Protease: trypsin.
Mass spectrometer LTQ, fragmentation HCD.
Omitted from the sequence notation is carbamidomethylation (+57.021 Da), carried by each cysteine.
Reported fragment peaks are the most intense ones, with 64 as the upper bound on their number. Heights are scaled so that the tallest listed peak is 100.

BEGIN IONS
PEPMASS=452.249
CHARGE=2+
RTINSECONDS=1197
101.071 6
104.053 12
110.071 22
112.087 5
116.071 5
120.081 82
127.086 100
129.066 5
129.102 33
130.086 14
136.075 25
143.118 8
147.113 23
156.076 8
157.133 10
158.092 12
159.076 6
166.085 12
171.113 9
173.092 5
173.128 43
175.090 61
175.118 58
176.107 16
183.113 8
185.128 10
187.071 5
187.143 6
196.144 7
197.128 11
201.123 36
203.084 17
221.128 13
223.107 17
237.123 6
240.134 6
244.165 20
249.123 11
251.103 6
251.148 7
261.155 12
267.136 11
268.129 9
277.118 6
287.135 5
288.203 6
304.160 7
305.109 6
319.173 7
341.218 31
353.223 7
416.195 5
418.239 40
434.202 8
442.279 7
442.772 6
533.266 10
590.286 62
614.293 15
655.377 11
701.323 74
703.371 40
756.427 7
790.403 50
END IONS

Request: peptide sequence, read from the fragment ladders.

With m/z 452.249 and charge 2+, the precursor has a neutral mass of 902.483 Da.

The y ladder begins at 19.018 (water plus a proton) and is read from the C-terminus:
y1 175.118: +156.100 = R
y3 319.173: +144.055 = maybe G + S; order not shown
y4 418.239: +99.066 = V
y5 533.266: +115.027 = D
y6 590.286: +57.020 = G
y7 703.371: +113.085 = L/I
y8 790.403: +87.032 = S
From the end of the y ladder to the whole peptide (MH+): 113.09 = L/I

Combined: LSLGDV[144.055 Da]R. These steps give only the mass of each gap. Each L may be isoleucine.

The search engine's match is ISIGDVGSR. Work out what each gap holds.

The gap of 144.055 is GS, calculated 144.053.
Its calculated mass is 902.482 Da, and the precursor gives 902.483.

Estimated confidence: good, 95%
Fragment assignments:
  590.286 y6+
  175.118 y1+
  790.403 y8+
  173.128 a2+
  418.239 y4+
  703.371 y7+
  201.123 b2+
  158.092 y1-NH3+
  267.136 y5++
  533.266 y5+
  183.113 b2-H2O+
  319.173 y3+
  287.135 y6-NH3++
  112.087 R-NH3 immonium